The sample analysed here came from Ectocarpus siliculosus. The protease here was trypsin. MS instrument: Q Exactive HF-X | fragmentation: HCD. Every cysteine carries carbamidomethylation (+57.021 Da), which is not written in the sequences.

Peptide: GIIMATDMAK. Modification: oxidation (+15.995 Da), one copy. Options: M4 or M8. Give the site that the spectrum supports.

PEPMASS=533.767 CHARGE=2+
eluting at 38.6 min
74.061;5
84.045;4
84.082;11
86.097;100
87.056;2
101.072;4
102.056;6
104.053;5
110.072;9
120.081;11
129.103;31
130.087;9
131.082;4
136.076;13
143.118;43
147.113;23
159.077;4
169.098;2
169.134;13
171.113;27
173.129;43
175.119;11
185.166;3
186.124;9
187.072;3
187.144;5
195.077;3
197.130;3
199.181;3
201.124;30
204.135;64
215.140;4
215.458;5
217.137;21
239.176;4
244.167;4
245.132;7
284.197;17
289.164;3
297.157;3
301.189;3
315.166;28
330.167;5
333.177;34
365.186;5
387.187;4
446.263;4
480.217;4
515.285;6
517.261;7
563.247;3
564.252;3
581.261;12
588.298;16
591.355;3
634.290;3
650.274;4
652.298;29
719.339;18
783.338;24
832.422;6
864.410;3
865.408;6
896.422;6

Result: site M8, GIIMATDM(ox)AK. The ion evidence from y3 at 365.186, y5 at 581.261 and y6 at 652.298 matches a modified M8 and not a modification on M4.

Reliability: 99%
Ion assignments: 147.113 [y1] | 365.186 [y3] | 480.217 [y4] | 581.261 [y5] | 652.298 [y6] | 783.338 [y7] | 896.422 [y8] | 171.113 [b2] | 284.197 [b3] | 129.103 [y1-H2O] | 130.087 [y1-NH3] | 201.124 [y2-NH3] | 301.189 [y3-CH4SO] | 517.261 [y5-CH4SO] | 563.247 [y5-H2O] | 588.298 [y6-CH4SO] | 634.290 [y6-H2O] | 719.339 [y7-CH4SO] | 832.422 [y8-CH4SO] | 143.118 [a2] | 217.137 [internal-IM-CO] | 245.132 [internal-IM] | 74.061 [imm(T)] | 84.082 [imm(K-NH3)] | 86.097 [imm(L/I)] | 104.053 [imm(M)]